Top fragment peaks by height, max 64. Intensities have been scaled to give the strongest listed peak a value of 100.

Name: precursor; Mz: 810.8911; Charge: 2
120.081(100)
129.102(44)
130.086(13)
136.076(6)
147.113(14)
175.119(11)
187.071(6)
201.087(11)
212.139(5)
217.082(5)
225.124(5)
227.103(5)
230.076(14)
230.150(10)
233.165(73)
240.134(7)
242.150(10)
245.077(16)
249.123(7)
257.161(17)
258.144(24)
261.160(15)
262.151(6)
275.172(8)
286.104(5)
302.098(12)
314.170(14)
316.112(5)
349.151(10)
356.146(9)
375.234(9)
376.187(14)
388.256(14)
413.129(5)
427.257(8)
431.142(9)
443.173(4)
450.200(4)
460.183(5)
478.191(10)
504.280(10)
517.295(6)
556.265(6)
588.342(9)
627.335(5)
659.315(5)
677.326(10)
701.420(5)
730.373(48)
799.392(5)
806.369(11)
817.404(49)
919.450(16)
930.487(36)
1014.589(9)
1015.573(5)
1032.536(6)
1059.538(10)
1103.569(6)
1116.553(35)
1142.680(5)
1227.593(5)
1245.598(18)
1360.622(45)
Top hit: FIDEGELSPEEISR [firm, 99%]
Matched intensity: 60% | Taxon: Treponema denticola | Measured neutral mass: 1619.768 Da | Order not shown by the fragments: F1-I2, P9-E10
Explained peaks: 175.12 [y1 +R] | 262.15 [y2 +S] | 375.23 [y3 +I] | 504.28 [y4 +E] | 730.37 [y6 +PE] | 817.40 [y7 +S] | 930.49 [y8 +L] | 1059.54 [y9 +E] | 1116.55 [y10 +G] | 1245.60 [y11 +E] | 1360.62 [y12 +D] | 261.16 [b2 +FI] | 376.19 [b3 +D] | 799.39 [y7-H2O] | 1227.59 [y11-H2O] | 233.17 [a2] | 187.07 [internal-EG] | 217.08 [internal-DE-CO] | 227.10 [internal-PE] | 245.08 [internal-DE] | 302.10 [internal-DEG] | 316.11 [internal-EGE] | 356.15 [internal-PEE] | 431.14 [internal-DEGE] | 556.27 [internal-PEEIS] | 120.08 [Imm-F]
Likely also present: GGDFTKAEIIAELQK [z=2] - 147.11 [y1] | 230.08 [b3] | 275.17 [y2] | 388.26 [y3] | 478.19 [b5] | 517.30 [y4] | 677.33 [b7] | 701.42 [y6] | 806.37 [b8] | 919.45 [b9] | 1014.59 [y9] | 1032.54 [b10] | 1103.57 [b11] | 1142.68 [y10]

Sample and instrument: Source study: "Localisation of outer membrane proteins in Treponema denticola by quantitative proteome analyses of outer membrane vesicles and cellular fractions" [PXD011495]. Source species: Treponema denticola ATCC 35405. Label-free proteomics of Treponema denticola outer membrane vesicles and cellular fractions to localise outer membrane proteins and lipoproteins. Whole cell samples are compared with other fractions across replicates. The sample: strain: ATCC 35405. Proteins were proteolysed with trypsin. The experiment used Q Exactive as its mass spectrometer.